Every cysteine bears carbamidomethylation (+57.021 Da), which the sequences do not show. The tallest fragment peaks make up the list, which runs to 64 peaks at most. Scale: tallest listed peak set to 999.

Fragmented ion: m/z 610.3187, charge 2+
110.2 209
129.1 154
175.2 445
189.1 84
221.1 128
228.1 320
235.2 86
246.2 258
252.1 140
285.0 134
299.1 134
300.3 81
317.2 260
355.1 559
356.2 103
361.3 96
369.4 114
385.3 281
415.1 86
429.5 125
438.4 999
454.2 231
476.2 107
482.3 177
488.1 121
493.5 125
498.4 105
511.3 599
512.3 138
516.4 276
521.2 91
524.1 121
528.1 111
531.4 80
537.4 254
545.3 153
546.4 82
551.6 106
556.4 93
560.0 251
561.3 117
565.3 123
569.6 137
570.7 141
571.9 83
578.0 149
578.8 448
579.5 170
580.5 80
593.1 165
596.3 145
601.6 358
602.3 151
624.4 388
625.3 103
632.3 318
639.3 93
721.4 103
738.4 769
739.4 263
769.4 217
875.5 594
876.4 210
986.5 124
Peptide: TSGVHNIGHAAR [almost certain, 99%]
PTMs: none
Explained intensity: 57%
Backbone bonds with an ion: 9 of 11
Taxon: Escherichia coli
Measured neutral mass: 1218.623 Da
Peptide ends: one end was not made by the enzyme
Peak labels: y(1)+ +R 175.2, y(3)+ +AA 317.2, y(4)+ +H 454.2, y(5)+ +G 511.3, y(6)+ +I 624.4, y(7)+ +N 738.4, y(8)+ +H 875.5, y(8)++ 438.4, y(10)++ +GV 516.4, y(11)++ +S 560.0, b(2)+ +TS 189.1, b(5)+ +GVH 482.3, b(6)+ +N 596.3, b(7)++ +I 355.1, y(7)-NH3+ 721.4, b(3)-H2O+ or y(2)-H2O+ 228.1, b(3)+ or y(2)+ 246.2, precursor-H2O++ 601.6, imm H 110.2, y(5)+ isotope 512.3, y(6)+ isotope 625.3, y(7)+ isotope 739.4, y(8)+ isotope 876.4

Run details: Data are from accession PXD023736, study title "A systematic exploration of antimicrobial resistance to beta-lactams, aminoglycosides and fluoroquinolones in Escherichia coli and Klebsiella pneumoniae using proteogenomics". The sample originates from Escherichia coli. Clinical Escherichia coli and Klebsiella pneumoniae isolates were profiled by whole genome sequencing, broth microdilution susceptibility testing and shotgun proteomics to see which antimicrobial resistance proteins can be detected by LC-MS/MS and explain resistance to beta-lactams, aminoglycosides and fluoroquinolones. Protein abundances, including porins, were compared between resistant and susceptible isolates. The sample: material: cell pellet; medium: Mueller-Hinton II broth; time: overnight culture. Digest: trypsin. Data were collected with HCD fragmentation on Orbitrap Fusion Lumos. The fragment scans are low resolution (about ±0.5 m/z).